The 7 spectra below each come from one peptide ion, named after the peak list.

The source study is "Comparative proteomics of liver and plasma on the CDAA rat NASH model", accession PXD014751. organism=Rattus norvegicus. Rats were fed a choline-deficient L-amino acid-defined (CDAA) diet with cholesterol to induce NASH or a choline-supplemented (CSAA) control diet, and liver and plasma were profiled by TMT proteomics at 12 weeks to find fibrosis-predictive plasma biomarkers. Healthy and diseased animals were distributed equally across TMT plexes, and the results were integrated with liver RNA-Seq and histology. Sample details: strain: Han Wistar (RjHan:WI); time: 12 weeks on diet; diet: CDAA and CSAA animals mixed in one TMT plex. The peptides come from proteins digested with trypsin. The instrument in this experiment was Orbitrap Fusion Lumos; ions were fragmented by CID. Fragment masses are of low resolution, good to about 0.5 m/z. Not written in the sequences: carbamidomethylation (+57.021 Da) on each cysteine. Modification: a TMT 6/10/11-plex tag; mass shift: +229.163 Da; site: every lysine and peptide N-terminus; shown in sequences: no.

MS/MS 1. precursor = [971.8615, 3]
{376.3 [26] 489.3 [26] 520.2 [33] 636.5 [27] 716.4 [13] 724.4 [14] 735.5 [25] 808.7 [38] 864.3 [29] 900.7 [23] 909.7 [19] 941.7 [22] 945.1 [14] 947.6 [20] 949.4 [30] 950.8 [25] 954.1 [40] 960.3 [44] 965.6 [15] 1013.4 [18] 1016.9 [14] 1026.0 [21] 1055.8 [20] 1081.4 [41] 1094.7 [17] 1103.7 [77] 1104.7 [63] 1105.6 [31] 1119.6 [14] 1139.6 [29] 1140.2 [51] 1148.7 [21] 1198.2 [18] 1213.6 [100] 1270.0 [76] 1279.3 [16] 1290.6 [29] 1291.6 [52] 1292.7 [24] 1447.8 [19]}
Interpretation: CPDLGIENYGVSVTTLTEVFLK (very likely, 90%)
Cleavages seen: 9 of 21; Observed mass: 2912.563 Da; Residues the ladder does not order: C1-E7, N8-Y9, G10-V11, S12-L16
Assigned peaks: b20^2 at 1213.6, b21^2 at 1270.0, b9 at 1291.6, b13-H2O^2 at 808.7, b19^2 at 1139.6, y3 at 636.5, y2 at 489.3, y1 at 376.3, y4 at 735.5, y15^2 at 950.8, b9 isotope at 1292.7, y15-H2O^2 at 941.7, b17^2 at 1026.0, y6-H2O at 947.6, b15-H2O^2 at 909.7, b11 at 1447.8, y6 at 965.6, b11^2 at 724.4

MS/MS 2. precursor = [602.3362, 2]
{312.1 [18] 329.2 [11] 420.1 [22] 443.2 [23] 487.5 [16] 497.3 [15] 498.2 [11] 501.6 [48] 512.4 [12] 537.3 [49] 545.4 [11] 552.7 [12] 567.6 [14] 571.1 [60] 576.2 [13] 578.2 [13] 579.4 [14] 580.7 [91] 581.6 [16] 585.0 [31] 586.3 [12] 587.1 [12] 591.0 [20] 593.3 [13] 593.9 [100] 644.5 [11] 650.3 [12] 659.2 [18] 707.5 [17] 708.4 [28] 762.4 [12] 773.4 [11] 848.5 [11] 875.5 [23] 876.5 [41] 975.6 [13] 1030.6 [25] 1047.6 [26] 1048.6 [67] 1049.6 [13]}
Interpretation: GGVYTPAPGR (very likely, 90%)
Cleavages seen: 3 of 9; Observed mass: 1202.658 Da; Residues the ladder does not order: G1-V3, Y4-T5, P6-A7, P8-R10
Assigned peaks: b3 at 443.2, b7 at 875.5, y3-NH3 at 312.1, b5 at 707.5, y5 at 497.3, a4 at 578.2, prec-H2O^2 at 593.3, y3 at 329.2

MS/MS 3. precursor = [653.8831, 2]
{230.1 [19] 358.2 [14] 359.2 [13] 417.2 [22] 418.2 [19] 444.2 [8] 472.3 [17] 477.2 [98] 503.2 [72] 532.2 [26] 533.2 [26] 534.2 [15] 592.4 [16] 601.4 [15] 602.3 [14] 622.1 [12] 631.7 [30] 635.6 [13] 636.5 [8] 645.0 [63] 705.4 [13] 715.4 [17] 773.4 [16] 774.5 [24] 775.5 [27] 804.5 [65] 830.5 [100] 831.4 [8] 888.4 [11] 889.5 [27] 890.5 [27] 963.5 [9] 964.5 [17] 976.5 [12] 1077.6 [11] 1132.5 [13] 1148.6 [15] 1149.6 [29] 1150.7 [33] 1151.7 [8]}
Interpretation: TGDVIDTK (near certain, 99%)
Cleavages seen: 5 of 7; Observed mass: 1305.752 Da; Residues the ladder does not order: G2-D3, T7-K8
Assigned peaks: b6 at 830.5, y2 at 477.2, b3 at 503.2, y5 at 804.5, prec-H2O^2 at 645.0, b5 at 715.4, y3 at 592.4, y1-H2O at 358.2, y4 at 705.4, y7 at 976.5, b6 isotope at 831.4

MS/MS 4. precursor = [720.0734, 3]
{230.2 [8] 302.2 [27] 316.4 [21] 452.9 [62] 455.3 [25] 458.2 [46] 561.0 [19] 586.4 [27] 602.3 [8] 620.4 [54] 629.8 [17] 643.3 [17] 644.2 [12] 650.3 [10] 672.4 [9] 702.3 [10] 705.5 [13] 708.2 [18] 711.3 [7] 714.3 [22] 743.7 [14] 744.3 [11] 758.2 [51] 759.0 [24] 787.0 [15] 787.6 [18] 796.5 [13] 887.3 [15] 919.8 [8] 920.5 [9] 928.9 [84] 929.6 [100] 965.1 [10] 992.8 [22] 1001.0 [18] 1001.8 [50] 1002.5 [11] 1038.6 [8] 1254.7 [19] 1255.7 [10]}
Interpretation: GVAEPLLETDTGDKVR (very likely, 90%)
Cleavages seen: 7 of 15; Observed mass: 2157.198 Da; Residues the ladder does not order: G1-V2, A3-E4, P5-L6, L7-E8, T9-D10, T11-D13, K14-V15
Assigned peaks: y6^2 at 452.9, b4 at 586.4, y10^3 or b7^2 at 455.3, b15^2 at 992.8, prec-H2O^3 at 714.3, y3^2 at 316.4, y8^2 at 561.0, b10 at 1254.7, y14^2 at 887.3, y12^2 at 787.0, b6 at 796.5, y7-NH3 at 1002.5, b10 isotope at 1255.7, b8 at 1038.6

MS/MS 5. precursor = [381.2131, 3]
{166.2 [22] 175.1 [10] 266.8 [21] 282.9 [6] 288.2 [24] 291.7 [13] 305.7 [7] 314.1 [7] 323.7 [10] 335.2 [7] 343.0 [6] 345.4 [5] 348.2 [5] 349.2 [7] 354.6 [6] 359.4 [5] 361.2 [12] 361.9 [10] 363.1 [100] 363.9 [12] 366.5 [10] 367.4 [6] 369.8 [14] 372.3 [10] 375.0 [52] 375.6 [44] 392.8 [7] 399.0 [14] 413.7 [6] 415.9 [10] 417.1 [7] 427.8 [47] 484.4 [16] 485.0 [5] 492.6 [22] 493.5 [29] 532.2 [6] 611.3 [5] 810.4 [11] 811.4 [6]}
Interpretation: SRHDEIR (near certain, 99%)
Cleavages seen: 5 of 6; Observed mass: 1140.617 Da; Residues the ladder does not order: S1-R2
Assigned peaks: b4^2 at 363.1, prec-H2O^3 at 375.0, b5^2 at 427.8, y2 at 288.2, y4^2 at 266.8, b6^2 at 484.4, y1 at 175.1, y5^2 at 335.2, b3^2 at 305.7, y4 at 532.2

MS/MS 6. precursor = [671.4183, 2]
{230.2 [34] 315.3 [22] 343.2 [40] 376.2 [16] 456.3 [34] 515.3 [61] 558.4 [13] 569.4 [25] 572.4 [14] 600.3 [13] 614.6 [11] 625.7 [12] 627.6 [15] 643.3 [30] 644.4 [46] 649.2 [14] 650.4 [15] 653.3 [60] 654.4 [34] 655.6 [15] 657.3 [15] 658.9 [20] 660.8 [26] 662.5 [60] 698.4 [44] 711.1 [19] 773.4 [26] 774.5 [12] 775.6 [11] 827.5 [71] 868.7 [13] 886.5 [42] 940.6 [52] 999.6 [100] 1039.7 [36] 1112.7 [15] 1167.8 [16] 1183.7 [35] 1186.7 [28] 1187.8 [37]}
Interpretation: ILLEELVQR (near certain, 99%)
Cleavages seen: 8 of 8; Observed mass: 1340.822 Da; Residues the ladder does not order: none
Assigned peaks: y8 at 999.6, b5 at 827.5, y4 at 515.3, prec-H2O^2 at 662.5, b6 at 940.6, y5 at 644.4, b4 at 698.4, y7 at 886.5, b1 at 343.2, b7 at 1039.7, b2 at 456.3, y6 at 773.4, b3 at 569.4, a1 at 315.3, b8 at 1167.8, y6 isotope at 774.5

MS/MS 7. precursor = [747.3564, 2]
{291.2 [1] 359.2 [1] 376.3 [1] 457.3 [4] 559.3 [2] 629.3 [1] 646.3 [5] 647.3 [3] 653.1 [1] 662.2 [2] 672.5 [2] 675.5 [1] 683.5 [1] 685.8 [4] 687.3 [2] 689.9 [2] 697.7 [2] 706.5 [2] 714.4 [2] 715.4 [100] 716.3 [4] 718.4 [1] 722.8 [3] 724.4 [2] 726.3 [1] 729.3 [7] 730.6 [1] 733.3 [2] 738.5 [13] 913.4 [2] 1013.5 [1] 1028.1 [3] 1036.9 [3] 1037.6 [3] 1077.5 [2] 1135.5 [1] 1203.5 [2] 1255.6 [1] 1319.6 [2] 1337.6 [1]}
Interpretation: EAEQM[Oxidation]GGELER (very likely, 90%)
Cleavages seen: 0 of 10; Observed mass: 1492.698 Da; Residues the ladder does not order: E1-R11
Assigned peaks: prec-H2O^2 at 738.5